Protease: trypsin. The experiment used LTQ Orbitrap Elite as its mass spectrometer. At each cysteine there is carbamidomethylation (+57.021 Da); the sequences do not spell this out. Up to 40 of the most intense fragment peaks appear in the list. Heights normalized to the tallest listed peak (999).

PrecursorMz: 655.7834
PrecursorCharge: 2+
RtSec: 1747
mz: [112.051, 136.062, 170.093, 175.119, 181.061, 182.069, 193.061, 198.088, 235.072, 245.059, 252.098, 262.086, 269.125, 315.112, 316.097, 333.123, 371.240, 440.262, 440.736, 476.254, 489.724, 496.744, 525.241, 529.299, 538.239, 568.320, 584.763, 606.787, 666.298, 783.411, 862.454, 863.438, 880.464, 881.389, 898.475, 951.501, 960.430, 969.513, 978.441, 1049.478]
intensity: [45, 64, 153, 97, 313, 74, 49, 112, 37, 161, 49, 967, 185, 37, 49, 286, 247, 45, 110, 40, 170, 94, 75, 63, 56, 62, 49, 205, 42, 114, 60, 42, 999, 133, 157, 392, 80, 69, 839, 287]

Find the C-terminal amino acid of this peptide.
It is arginine (R).

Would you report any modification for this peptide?
Yep: oxidation on M2 and phosphorylation on S8.

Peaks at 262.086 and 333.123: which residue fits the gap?
The spacing of 71.037 matches alanine (A), whose residue mass is 71.037.

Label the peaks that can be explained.
y1 +R (175.119); y3 +PV (371.240); y4 +S[Phospho] (538.239); y5 +Q (666.298); y7 +SQ (881.389); y8 +P (978.441); y8^2 (489.724); y9 +A (1049.478); y9^2 (525.241); b2 +NM[Oxidation] (262.086); b3 +A (333.123); y4-H3PO4 (440.262); y5-H3PO4 (568.320); y7-H3PO4 (783.411); y8-H3PO4 (880.464); y8-H2O (960.430); y8-H3PO4^2 (440.736); y9-H3PO4 (951.501); y9-H3PO4^2 (476.254); b2-CH4SO (198.088); b2-NH3 (245.059); b3-CH4SO (269.125); b3-H2O (315.112); b3-NH3 (316.097)

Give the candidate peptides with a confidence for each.
NM[Oxidation]APSQQS[Phospho]PVR
Chance of being right: 0.99
Close rivals: none

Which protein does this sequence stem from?
Abl interactor 2 (Abi2, P62484), residues 214 to 224.

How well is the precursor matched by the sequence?
With a calculated m/z of 655.7816, the error comes to +2.8 ppm.